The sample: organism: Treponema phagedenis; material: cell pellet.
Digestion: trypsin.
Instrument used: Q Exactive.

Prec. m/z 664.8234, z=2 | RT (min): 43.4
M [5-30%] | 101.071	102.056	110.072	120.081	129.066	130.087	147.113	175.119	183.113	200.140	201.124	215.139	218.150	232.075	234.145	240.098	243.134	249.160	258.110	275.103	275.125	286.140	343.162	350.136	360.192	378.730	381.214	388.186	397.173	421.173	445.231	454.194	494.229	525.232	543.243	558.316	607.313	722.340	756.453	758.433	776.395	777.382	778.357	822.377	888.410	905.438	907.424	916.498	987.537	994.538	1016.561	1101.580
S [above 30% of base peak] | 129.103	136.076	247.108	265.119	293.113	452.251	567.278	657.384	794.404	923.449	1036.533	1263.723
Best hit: EYIEQVDAYAK (almost certain, 99%)
Calculated monoisotopic mass: 1327.6296 Da; Mass error: +2.0 ppm; Intensity explained: 63%; Bond coverage: 8 of 10; Precursor neutral mass: 1327.632 Da; Residues whose order the peaks leave open: E1-Y2, Q5-V6
Interpreted peaks:
m/z 147.113: y1
m/z 218.150: y2
m/z 381.214: y3
m/z 452.251: y4
m/z 567.278: y5
m/z 794.404: y7
m/z 923.449: y8
m/z 1036.533: y9
m/z 293.113: b2
m/z 129.103: y1-H2O
m/z 130.087: y1-NH3
m/z 200.140: y2-H2O
m/z 201.124: y2-NH3
m/z 776.395: y7-H2O
m/z 777.382: y7-NH3
m/z 905.438: y8-H2O
m/z 275.103: b2-H2O
m/z 388.186: b3-H2O
m/z 102.056: a1
m/z 265.119: a2
m/z 215.139: int IE-CO
m/z 240.098: int EQ-H2O
m/z 243.134: int IE
m/z 258.110: int EQ
m/z 286.140: int VDA
m/z 343.162: int QVD
m/z 350.136: int DAY
m/z 421.173: int DAYA
m/z 101.071: imm. Q
m/z 136.076: imm. Y
Likely interfering peptide: HHAVIVVAEGAGQDIMESK, charge 3, m/z 664.34; its peaks: y2 234.145, b2 275.125, b4 445.231, y4 494.229, b5 558.316, y5 607.313, b6 657.384, y6 722.340, b7 756.453, y8 907.424